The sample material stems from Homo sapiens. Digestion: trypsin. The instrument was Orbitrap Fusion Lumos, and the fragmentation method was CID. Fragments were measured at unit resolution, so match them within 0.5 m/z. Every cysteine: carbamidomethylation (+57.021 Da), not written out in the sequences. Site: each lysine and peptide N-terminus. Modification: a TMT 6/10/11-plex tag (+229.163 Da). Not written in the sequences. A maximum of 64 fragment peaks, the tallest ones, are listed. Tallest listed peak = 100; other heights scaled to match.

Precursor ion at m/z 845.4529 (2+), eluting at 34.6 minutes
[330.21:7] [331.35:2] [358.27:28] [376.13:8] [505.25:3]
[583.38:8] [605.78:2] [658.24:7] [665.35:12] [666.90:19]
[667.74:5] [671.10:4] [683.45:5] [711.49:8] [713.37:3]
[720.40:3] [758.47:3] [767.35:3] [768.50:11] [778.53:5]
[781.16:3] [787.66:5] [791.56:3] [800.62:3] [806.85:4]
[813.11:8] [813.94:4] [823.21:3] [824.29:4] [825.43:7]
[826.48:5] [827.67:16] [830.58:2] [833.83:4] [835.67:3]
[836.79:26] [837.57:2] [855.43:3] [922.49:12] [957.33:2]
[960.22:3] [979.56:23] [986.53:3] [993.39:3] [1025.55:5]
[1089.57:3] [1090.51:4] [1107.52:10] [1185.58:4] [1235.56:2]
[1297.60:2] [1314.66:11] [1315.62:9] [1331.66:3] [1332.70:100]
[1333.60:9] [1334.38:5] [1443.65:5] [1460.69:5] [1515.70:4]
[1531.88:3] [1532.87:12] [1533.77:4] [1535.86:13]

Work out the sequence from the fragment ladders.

The 2+ precursor at m/z 845.4529 corresponds to a neutral mass of 1688.891 Da.

y ladder, read from the C-terminal end, beginning with water plus a proton (19.018):
y2 505.25: +486.23 = perhaps E + K(+229.16) (order unknown)
y3 665.35: +160.10 = C(+57.02)
y4 778.53: +113.18 = L/I
y6 922.49: +143.96 = perhaps G + S (order unknown)
y7 979.56: +57.07 = G
y8 1107.52: +127.96 = Q
y9 1235.56: +128.04 = Q
y10 1332.70: +97.14 = P
From the last y ion up to MH+: 357.20 = Q with the terminal +229.16

b ladder as read from the N-terminus, with a proton (1.007) as the base:
b1 358.27: +357.26 = Q with the terminal +229.16
b3 583.38: +225.11 = perhaps P + Q (order unknown)
b4 711.49: +128.11 = Q
b5 768.50: +57.01 = G
b6 855.43: +86.93 = S
b8 1025.55: +170.12 = perhaps A + V, or G + L/I (order unknown)
b9 1185.58: +160.03 = C(+57.02)
b10 1314.66: +129.08 = E
Gap from the last b ion to MH+ - H2O: 357.23 = K(+229.16)

Given the precursor mass, the b ion at 855.43 and the y ion at 778.53 break bonds that are 56.95 apart: G

Record: peptide QPQQGSGLCEK, matched; mass 1688.892 Da, calculated. Note that the steps do not separate L from I.

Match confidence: 99%
Fragment annotation: y2 505.25, y3 665.35, y4 778.53, y6 922.49, y7 979.56, y8 1107.52, y9 1235.56, y10 1332.70, y10++ 666.90, b1 358.27, b3 583.38, b4 711.49, b5 768.50, b6 855.43, b8 1025.55, b9 1185.58, b10 1314.66, y8-H2O 1089.57, y8-NH3 1090.51, b10-NH3 1297.60, a1 330.21, a4 683.45, p-H2O++ 836.79, b10 iso1 1315.62, y10 iso1 1333.60